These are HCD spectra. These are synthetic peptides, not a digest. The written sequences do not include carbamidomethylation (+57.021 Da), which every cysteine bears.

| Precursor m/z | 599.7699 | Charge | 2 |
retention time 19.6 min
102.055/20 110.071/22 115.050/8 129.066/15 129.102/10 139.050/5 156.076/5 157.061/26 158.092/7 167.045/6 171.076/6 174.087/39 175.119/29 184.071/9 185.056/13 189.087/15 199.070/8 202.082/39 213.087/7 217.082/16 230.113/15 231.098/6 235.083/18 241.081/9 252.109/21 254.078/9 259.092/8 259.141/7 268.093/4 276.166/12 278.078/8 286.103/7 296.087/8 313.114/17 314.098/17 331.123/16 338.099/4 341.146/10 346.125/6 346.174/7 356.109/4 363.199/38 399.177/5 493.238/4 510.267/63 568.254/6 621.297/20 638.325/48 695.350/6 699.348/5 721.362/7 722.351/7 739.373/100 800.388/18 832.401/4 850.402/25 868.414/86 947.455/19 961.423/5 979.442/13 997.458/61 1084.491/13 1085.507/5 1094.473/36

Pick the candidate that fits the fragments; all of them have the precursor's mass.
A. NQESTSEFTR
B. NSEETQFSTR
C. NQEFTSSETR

Answer: B
The matched b and y ions number 3 for A, 11 for B and 3 for C.

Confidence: 99%
Labelled peaks: 102.055 = immonium E | 158.092 = y1-NH3 | 171.076 = int ST-H2O | 174.087 = a2 | 175.119 = y1 | 184.071 = b2-H2O | 185.056 = b2-NH3 | 189.087 = int ST | 199.070 = int SE-H2O | 202.082 = b2 | 213.087 = int ET-H2O | 217.082 = int SE | 230.113 = int TQ | 231.098 = int ET | 241.081 = int EE-H2O | 259.092 = int EE | 259.141 = y2-NH3 | 276.166 = y2 | 313.114 = b3-H2O | 314.098 = b3-NH3 | 331.123 = b3 | 346.125 = int SEE | 346.174 = y3-NH3 | 363.199 = y3 | 493.238 = y4-NH3 | 510.267 = y4 | 621.297 = y5-NH3 | 638.325 = y5 | 721.362 = y6-H2O | 722.351 = y6-NH3 | 739.373 = y6 | 850.402 = y7-H2O | 868.414 = y7 | 979.442 = y8-H2O | 997.458 = y8 | 1084.491 = y9